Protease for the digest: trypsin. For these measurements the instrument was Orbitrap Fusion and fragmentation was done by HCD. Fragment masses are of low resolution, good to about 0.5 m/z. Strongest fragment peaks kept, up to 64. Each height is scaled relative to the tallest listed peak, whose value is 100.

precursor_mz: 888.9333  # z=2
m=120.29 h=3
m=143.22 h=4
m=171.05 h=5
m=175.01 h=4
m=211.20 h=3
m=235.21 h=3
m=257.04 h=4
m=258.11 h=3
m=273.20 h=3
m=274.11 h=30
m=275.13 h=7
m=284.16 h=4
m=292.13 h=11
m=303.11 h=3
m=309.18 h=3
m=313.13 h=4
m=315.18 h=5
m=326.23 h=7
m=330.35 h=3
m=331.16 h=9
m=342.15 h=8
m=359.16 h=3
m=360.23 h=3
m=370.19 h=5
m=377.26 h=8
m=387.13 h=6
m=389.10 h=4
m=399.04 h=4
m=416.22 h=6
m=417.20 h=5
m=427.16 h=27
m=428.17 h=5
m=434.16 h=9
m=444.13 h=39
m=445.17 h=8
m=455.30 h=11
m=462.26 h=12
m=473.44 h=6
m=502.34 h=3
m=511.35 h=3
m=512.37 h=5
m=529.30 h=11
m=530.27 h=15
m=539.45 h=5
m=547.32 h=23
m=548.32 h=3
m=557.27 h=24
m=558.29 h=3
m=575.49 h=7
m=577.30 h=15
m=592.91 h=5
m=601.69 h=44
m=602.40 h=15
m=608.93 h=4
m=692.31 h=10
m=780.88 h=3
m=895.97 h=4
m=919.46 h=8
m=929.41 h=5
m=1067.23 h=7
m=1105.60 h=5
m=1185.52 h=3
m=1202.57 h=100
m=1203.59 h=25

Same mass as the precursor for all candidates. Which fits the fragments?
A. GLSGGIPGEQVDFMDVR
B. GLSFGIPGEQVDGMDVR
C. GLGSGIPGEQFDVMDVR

Candidate B. Matched b and y ions: 7 for A, 13 for B and 6 for C.

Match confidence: 99%
Fragment ions:
175.01: y1
274.11: y2
389.10: y3
577.30: y5
692.31: y6
919.46: y8
1105.60: y10
1202.57: y11
601.69: y11^2
171.05: b2
462.26: b5
575.49: b6
502.34: y4-H2O
1185.52: y11-NH3
387.13: b4-H2O
444.13: b5-H2O
557.27: b6-H2O
143.22: a2
377.26: a4
434.16: a5
547.32: a6
445.17: b5-H2O isotope
1203.59: y11 isotope